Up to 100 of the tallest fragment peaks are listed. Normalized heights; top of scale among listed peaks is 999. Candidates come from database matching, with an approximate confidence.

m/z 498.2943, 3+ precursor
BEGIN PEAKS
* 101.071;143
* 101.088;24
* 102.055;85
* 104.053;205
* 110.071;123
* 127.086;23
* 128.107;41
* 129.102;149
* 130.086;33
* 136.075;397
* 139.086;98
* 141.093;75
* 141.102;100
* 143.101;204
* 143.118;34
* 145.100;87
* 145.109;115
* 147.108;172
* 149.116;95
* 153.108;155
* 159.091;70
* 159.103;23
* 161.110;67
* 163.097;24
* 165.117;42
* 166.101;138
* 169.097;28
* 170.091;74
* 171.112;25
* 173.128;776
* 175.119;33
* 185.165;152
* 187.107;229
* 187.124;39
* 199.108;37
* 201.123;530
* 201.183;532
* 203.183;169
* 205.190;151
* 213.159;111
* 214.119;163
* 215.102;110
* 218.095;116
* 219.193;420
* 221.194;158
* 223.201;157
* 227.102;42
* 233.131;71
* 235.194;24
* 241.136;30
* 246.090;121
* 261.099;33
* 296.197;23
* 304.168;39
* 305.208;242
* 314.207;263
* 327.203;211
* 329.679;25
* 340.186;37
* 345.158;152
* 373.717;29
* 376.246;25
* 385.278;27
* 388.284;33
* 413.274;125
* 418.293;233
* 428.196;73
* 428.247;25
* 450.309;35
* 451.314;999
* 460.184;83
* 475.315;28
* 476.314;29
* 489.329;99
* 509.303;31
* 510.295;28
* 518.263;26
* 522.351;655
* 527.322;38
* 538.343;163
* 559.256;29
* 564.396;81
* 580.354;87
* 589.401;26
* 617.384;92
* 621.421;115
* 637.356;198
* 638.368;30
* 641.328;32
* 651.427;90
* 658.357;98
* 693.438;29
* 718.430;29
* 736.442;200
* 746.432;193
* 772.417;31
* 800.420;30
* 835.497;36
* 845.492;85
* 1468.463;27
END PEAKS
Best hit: TVIVNMVDVAK[iTRAQ8plex] (very strong)
Calculated monoisotopic mass: 1491.8638 Da
Error: -1.8 ppm
Intensity explained: 40%
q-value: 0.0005
Neutral mass: 1491.861 Da
Residues whose order the peaks leave open: T1-V2
Ions assigned: y1 at 451.314; y2 at 522.351; y3 at 621.421; y4 at 736.442; b2 at 201.123; b3 at 314.207; b4 at 413.274; b5 at 527.322; b6 at 658.357; y4-18 at 718.430; y9-17^2 at 638.368; b3-18 at 296.197; b5-18 at 509.303; b5-17 at 510.295; b6-17 at 641.328; a2 at 173.128; a4 at 385.278; internal-IVN at 327.203; internal-VNM at 345.158; internal-NMVD at 460.184; Imm-M at 104.053; whole tag at 305.208

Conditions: The protease used was trypsin. Acquisition instrument: Q Exactive.